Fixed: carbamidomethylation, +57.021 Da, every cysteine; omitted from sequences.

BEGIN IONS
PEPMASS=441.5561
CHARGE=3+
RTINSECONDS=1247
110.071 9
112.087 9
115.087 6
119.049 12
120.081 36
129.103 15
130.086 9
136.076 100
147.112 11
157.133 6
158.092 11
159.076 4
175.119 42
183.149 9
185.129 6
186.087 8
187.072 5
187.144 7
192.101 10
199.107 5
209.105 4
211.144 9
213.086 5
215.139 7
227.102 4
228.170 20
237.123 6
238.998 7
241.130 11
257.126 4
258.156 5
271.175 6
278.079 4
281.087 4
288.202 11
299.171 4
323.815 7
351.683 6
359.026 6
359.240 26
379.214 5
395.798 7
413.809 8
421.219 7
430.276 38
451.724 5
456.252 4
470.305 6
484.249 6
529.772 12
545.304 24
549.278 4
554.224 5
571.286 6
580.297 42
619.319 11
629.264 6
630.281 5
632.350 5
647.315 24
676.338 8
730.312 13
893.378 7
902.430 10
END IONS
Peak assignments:
y1 +R: 175.119
y2 +I: 288.202
y3 +A: 359.240
y4 +A: 430.276
y5 +D: 545.304
y6 +M: 676.338
y8 +PE: 902.430
y8++: 451.724
y9++ +R: 529.772
y10++ +T: 580.297
b3 +YTR: 421.219
b5 +PE: 647.315
b7 +MD: 893.378
y1-NH3: 158.092
y2-NH3: 271.175
y10-H2O++: 571.286
b5-NH3: 630.281
a2: 237.123
a5: 619.319
int(AI-CO): 157.133
int(DA-CO): 159.076
int(AI): 185.129
int(DA): 187.072
int(PE-CO): 199.107
int(PE): 227.102
int(TR): 258.156
int(TRPE): 484.249
imm. R-NH3: 112.087
imm. Y: 136.076
Sequence: YTRPEMDAAIR (prob. 99%)
Monoisotopic mass: 1321.6449 Da; Mass error: +1.2 ppm; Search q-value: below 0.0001; Measured neutral mass: 1321.646 Da; Residues whose order the peaks leave open: P4-E5

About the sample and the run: Protein digestion was performed with trypsin. Instrument and fragmentation method: Q Exactive, HCD.